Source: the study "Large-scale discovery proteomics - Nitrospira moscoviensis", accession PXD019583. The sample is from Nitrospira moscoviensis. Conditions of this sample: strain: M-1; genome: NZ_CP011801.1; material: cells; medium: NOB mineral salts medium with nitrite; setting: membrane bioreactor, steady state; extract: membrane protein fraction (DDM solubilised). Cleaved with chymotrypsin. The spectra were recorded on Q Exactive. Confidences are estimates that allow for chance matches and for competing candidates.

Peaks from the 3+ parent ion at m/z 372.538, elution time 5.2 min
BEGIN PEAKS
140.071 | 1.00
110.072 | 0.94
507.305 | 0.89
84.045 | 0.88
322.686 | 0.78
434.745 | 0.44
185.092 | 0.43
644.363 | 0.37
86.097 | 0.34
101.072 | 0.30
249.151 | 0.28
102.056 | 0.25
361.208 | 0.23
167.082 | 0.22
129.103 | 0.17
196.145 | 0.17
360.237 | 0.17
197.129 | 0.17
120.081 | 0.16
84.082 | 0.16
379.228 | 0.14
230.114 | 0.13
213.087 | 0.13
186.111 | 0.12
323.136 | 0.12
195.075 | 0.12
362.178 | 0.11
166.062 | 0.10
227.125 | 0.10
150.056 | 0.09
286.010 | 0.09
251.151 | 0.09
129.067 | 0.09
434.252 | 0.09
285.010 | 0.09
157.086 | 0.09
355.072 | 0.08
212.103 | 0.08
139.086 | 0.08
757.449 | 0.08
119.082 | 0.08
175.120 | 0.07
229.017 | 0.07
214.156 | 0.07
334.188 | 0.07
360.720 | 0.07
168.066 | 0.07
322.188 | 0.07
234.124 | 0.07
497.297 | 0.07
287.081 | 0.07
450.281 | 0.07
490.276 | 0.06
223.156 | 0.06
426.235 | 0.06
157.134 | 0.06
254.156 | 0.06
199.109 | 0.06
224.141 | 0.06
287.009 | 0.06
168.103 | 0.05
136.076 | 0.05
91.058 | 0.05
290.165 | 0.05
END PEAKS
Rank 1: ETQIHGKRF
Assignment confidence: 0.99
PTMs: none | Matched intensity: 55% | Bonds covered: 5 of 8 | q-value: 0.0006
Fragment matches:
- imm(E-H2O), 84.045
- imm(K-NH3), 84.082
- imm(L/I), 86.097
- imm(Q), 101.072
- a1, 102.056
- imm(H), 110.072
- imm(F), 120.081
- TQ-H2O internal, 212.103
- b2-H2O, 213.087
- IH-CO internal, 223.156
- TQ internal, 230.114
- IH internal, 251.151
- y4++, 254.156
- y2, 322.188
- y5++, 322.686
- y6++, 379.228
- y7-NH3++, 434.745
- y3, 450.281
- y4-NH3, 490.276
- y4, 507.305
- y5, 644.363
- y6, 757.449